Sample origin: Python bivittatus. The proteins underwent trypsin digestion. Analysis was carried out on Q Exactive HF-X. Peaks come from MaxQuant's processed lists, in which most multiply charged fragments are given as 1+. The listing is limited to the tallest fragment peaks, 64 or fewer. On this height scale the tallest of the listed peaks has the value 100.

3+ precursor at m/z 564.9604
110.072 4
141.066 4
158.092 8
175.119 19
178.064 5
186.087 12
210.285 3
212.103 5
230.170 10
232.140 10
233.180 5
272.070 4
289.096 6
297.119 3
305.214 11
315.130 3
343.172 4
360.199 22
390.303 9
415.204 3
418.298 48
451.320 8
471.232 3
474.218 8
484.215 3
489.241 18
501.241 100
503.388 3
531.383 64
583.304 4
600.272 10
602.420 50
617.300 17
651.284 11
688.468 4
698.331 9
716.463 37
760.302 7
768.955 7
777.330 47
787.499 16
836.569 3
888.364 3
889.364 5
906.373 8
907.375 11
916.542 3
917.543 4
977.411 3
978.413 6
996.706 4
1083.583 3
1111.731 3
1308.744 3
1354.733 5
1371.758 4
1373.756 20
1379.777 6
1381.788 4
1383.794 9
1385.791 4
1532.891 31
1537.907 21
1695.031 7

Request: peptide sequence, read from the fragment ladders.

Neutral precursor mass: 1691.859 Da, from m/z 564.9604 at charge 3+.

In the y series, reading runs from the C-terminus and begins at water plus a proton (19.018):
y1 175.119: +156.101 = R
y3 360.199: +185.080 = a gap that fits A + N, or G + Q (order open)
y4 489.241: +129.042 = E
y5 617.300: +128.059 = Q
y6 777.330: +160.030 = C(+57.02)
y7 906.373: +129.043 = E
y8 977.411: +71.038 = A
What is left from the last y ion to MH+: 715.46 = a gap of unknown composition

b series from the N-terminal end, starting value H+ (1.007):
b1 418.298: +417.291 = L/I with the terminal +304.21
b2 531.383: +113.085 = L/I
b3 602.420: +71.037 = A
b4 716.463: +114.043 = N
b5 787.499: +71.036 = A
b6 916.542: +129.043 = E

These steps get as far as [+304.2071]-LLANAEC[+57.0215]QE(185.080 Da)R, leaving the gaps open. Any L could be I.

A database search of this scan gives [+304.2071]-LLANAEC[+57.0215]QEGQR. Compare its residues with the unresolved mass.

185.080 = GQ (calculated 185.080)
The peptide's calculated mass is 1691.859 Da.

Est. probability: 0.99
Peak identities:
m/z 158.09: y1-NH3
m/z 175.12: y1
m/z 186.09: internal AN
m/z 289.10: internal C[+57.0215]Q
m/z 297.12: internal NAE-H2O
m/z 305.21: whole tag
m/z 315.13: internal NAE
m/z 343.17: y3-NH3
m/z 360.20: y3
m/z 390.30: a1
m/z 418.30: b1
m/z 471.23: y4-H2O
m/z 489.24: y4
m/z 503.39: a2
m/z 531.38: b2
m/z 600.27: y5-NH3
m/z 602.42: b3
m/z 617.30: y5
m/z 688.47: a4
m/z 716.46: b4
m/z 760.30: y6-NH3
m/z 777.33: y6
m/z 787.50: b5
m/z 888.36: y7-H2O
m/z 906.37: y7
m/z 916.54: b6
m/z 977.41: y8